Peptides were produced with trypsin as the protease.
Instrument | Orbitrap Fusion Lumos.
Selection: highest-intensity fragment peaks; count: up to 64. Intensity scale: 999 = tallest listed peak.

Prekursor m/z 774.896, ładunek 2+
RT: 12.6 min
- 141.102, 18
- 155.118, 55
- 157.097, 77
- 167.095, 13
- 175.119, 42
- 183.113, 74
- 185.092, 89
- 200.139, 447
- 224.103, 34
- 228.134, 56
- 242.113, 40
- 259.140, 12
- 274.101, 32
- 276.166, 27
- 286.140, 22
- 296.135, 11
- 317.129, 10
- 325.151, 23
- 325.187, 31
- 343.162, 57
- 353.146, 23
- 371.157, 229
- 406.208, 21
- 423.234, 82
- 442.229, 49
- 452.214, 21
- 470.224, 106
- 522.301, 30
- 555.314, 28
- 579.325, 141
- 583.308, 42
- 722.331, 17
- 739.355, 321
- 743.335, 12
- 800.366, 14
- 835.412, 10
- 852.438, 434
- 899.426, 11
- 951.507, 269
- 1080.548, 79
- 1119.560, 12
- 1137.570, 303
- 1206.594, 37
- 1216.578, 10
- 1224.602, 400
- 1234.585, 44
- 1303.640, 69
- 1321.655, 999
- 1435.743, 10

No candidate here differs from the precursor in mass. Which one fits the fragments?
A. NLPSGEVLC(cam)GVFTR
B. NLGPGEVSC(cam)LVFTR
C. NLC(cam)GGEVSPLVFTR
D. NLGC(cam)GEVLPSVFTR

Option A. How many b and y ions match? 14 for A, 6 for B, 6 for C and 6 for D.

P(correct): 99%
Fragment assignments:
m/z 175.119: y1
m/z 276.166: y2
m/z 423.234: y3
m/z 522.301: y4
m/z 579.325: y5
m/z 739.355: y6
m/z 852.438: y7
m/z 951.507: y8
m/z 1080.548: y9
m/z 1137.570: y10
m/z 1224.602: y11
m/z 1321.655: y12
m/z 228.134: b2
m/z 325.187: b3
m/z 259.140: y2-NH3
m/z 406.208: y3-NH3
m/z 722.331: y6-NH3
m/z 835.412: y7-NH3
m/z 1119.560: y10-H2O
m/z 1206.594: y11-H2O
m/z 1303.640: y12-H2O
m/z 452.214: b5-NH3
m/z 200.139: a2
m/z 157.097: internal-GV
m/z 185.092: internal-PS
m/z 224.103: internal-PSG-H2O
m/z 242.113: internal-PSG
m/z 274.101: internal-SGE
m/z 286.140: internal-GEV
m/z 317.129: internal-C(cam)GV
m/z 371.157: internal-PSGE
m/z 470.224: internal-PSGEV
m/z 583.308: internal-PSGEVL